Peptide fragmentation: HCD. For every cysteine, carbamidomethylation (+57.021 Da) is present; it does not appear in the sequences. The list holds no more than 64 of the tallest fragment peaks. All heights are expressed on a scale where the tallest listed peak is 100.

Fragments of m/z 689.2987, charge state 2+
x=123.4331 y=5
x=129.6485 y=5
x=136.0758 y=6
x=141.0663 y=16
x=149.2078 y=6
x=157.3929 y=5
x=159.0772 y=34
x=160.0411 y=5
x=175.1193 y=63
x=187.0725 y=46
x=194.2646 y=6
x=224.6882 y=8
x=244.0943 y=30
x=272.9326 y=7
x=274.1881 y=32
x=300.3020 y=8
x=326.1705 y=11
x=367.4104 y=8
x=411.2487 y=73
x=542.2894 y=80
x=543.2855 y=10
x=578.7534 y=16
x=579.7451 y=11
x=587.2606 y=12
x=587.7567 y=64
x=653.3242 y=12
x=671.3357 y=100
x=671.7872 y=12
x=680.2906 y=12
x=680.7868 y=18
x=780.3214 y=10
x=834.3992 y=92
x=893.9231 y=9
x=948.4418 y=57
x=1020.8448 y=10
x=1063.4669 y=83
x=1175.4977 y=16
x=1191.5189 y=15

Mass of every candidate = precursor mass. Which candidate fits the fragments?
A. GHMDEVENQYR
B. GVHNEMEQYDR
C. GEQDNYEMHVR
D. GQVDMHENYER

C

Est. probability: 0.99
Fragment matches: y1 +R at 175.1193 | y2 +V at 274.1881 | y3 +H at 411.2487 | y4 +M at 542.2894 | y5 +E at 671.3357 | y6 +Y at 834.3992 | y7 +N at 948.4418 | y8 +D at 1063.4669 | y9 +Q at 1191.5189 | b2 +GE at 187.0725 | y5-H2O at 653.3242 | y9-H2O^2+ at 587.2606 | y9-NH3^2+ at 587.7567 | a2 at 159.0772 | precursor-H2O^2+ at 680.2906 | precursor-NH3^2+ at 680.7868 | internal QD at 244.0943 | imm(Y) at 136.0758